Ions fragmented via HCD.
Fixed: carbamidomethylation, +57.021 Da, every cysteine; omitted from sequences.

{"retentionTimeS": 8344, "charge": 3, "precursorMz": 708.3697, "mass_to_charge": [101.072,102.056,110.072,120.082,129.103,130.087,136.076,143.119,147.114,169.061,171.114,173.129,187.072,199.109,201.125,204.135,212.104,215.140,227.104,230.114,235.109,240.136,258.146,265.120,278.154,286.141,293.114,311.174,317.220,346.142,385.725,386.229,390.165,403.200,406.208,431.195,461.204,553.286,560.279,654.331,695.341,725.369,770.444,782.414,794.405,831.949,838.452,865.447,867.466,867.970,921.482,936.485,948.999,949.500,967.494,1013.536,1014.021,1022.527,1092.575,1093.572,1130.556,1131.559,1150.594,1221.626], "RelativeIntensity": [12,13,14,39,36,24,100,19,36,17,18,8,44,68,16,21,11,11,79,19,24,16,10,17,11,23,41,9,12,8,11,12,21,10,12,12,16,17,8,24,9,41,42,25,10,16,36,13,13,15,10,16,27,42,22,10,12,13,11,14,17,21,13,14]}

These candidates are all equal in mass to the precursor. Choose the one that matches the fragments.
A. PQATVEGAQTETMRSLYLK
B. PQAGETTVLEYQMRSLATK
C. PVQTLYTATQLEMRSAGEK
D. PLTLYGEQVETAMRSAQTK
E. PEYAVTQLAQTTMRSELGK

Option: E; peptide: PEYAVTQLAQTTMRSELGK. Matched fragment ions of the b and y series: 3 for A, 3 for B, 2 for C, 4 for D and 15 for E.

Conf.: 0.99
Peak annotations: y1 +K = 147.11, y2 +G = 204.14, y3 +L = 317.22, y8 = 921.48, y9 +T = 1022.53, y10 +Q = 1150.59, y11 +A = 1221.63, y14^2 +TQL = 782.41, y15^2 +V = 831.95, y16^2 +A = 867.47, y17^2 +Y = 949.00, b2 +PE = 227.10, b3 +Y = 390.17, b4 +A = 461.20, b5 +V = 560.28, y1-H2O = 129.10, y1-NH3 = 130.09, y5-H2O^2 = 258.15, a2 = 199.11, imm(Q) = 101.07, imm(E) = 102.06, imm(Y) = 136.08, y16^2 isotope = 867.97, y17^2 isotope = 949.50